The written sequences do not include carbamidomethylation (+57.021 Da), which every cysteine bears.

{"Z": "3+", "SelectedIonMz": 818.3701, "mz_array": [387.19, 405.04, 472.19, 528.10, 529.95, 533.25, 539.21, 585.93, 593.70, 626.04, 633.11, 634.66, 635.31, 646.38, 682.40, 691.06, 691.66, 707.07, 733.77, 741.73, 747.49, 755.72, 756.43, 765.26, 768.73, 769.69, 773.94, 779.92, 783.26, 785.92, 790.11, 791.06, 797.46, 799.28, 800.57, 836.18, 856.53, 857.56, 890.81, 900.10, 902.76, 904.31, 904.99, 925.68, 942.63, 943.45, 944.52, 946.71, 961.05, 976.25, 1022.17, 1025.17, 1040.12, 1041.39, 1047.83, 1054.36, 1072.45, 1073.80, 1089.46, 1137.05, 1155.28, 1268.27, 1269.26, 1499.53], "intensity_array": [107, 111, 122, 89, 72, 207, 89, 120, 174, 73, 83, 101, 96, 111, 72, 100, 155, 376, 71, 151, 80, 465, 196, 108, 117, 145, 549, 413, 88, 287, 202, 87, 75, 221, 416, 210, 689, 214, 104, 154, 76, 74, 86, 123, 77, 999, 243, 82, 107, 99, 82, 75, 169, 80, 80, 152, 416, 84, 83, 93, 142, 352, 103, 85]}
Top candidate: ETES[Phospho]QQAGEDLLESPLLQEEK (confidence 65%) or ET[Phospho]ESQQAGEDLLESPLLQEEK (confidence 30%)
Localization is not certain.
Fragment ions (first sequence): [(387.19, "y3-H2O"), (405.04, "y3"), (533.25, "y4"), (585.93, "b11-H3PO4++"), (593.70, "y10++"), (634.66, "b11++"), (646.38, "y5"), (682.40, "b12-H2O++"), (691.66, "b12++"), (707.07, "b13-H3PO4++ or y12++"), (755.72, "b13++"), (783.26, "b6"), (785.92, "precursor-H3PO4+++"), (799.28, "b14++ or b15-H3PO4++"), (800.57, "y14++"), (836.18, "y15++ or b7-H2O"), (856.53, "y7"), (857.56, "y7 isotope"), (900.10, "y16++"), (904.31, "b16++"), (943.45, "y8"), (944.52, "y8 isotope"), (961.05, "b17++"), (976.25, "b18-H3PO4++"), (1022.17, "b9-H2O"), (1025.17, "b18++"), (1040.12, "b9"), (1047.83, "y18++"), (1054.36, "y9-H2O"), (1072.45, "y9"), (1089.46, "b19++"), (1155.28, "b10"), (1268.27, "b11"), (1269.26, "b11 isotope"), (1499.53, "b14-H3PO4")]

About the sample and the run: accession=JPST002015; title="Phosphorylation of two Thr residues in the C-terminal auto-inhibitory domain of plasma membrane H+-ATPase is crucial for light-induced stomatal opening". In terms of species, the sample is from Arabidopsis thaliana. Conditions of this sample: material: guard cell protoplasts; extract: phosphopeptides (HAMMOC enrichment). The digestion used trypsin. Spectrometer: LTQ Orbitrap. MS2 resolution: low (0.5 m/z tolerance).